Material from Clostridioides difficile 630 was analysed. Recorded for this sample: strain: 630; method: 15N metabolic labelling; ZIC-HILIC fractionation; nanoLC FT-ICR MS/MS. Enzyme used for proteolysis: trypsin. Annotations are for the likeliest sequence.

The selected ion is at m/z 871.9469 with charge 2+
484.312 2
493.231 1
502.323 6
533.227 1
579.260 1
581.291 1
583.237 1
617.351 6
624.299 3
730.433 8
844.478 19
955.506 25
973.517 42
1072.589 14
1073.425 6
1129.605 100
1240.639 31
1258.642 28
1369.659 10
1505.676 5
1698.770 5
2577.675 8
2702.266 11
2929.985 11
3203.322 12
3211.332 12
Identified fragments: {"y4-H2O": 484.312, "y4": 502.323, "y5": 617.351, "y6": 730.433, "y7": 844.478, "y8-H2O": 955.506, "y8": 973.517, "y9": 1072.589, "y10": 1129.605, "y11-H2O": 1240.639, "y11": 1258.642}
Candidates, best first:
  IENQEGVENLDEILK [99%]
Modifications: none
Monoisotopic mass: 1741.8734 Da
Precursor mass error: +3.3 ppm
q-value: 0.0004
Protein match: Pyruvate kinase (pyk, Q180P2)
Taxon: Clostridioides difficile
Neutral mass: 1741.879 Da
Order not fixed by the main ion series: I1-Q4, E12-K15